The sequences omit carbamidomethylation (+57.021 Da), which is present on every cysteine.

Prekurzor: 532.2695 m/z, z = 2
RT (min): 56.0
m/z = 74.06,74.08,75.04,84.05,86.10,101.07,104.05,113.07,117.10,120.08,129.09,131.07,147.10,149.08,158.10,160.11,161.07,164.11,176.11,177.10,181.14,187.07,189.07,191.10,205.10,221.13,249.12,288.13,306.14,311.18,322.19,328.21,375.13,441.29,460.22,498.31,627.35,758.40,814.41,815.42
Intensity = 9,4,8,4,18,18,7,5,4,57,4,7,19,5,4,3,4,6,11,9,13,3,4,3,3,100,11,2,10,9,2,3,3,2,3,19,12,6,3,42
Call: no reliable match
Precursor neutral mass: 1062.524 Da

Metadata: The sample material stems from Homo sapiens. Sample details: material: skin, forearm (sun-exposed); extract: cellular fraction (NaCl/CHAPS). Proteins were digested with trypsin. The mass spectrometer was LTQ Orbitrap Velos.